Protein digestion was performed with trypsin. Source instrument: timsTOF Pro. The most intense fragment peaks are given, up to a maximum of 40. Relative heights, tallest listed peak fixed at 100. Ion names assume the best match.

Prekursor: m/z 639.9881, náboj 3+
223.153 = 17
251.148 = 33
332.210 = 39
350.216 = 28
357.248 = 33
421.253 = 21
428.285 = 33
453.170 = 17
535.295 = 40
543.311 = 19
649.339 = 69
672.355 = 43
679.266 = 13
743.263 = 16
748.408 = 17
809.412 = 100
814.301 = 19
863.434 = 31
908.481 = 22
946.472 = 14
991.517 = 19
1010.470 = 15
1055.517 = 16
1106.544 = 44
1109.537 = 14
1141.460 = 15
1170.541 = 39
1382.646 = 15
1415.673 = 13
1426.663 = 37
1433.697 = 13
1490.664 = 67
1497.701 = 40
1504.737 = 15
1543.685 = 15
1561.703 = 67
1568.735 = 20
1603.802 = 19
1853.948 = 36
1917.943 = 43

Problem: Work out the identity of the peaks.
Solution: y3 +PLK (357.248), y4 +A (428.285), y5 +D (543.311), y6 +E (672.355), y7 +H (809.412), y8 +V (908.481), y9 +M(+15.99) (1055.517), y10 +D (1170.541), y13 +NNV (1497.701), y14 +A (1568.735), b2 +HL (251.148), b3 +V (350.216), b4 +A (421.253), b5 +N (535.295), b6 +N (649.339), b7 +V (748.408), b8 +D (863.434), b9 +M(+15.99) (1010.470), b10 +V (1109.537), b13 +HED (1490.664), b14 +A (1561.703), y9-CH4SO (991.517), y10-CH4SO (1106.544), y13-CH4SO (1433.697), y14-CH4SO (1504.737), y15-CH4SO (1603.802), b3-H2O (332.210), b9-CH4SO (946.472), b13-CH4SO (1426.663), b14-H2O (1543.685), a2 (223.153), p (1917.943), internal HEDA (453.170)

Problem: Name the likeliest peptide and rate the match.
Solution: HLVANNVDM(+15.99)VHEDAPLK
Certainty: 99%
Competing matches: none close

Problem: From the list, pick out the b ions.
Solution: b2, b3, b4, b5, b6, b7, b8, b9, b10, b13 and b14.

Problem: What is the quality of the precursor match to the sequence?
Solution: The mass error is +0.5 ppm, as the calculated m/z is 639.9878.

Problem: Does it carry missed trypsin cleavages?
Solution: Zero missed sites.

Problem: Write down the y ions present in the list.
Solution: y3, y4, y5, y6, y7, y8, y9, y10, y13 and y14.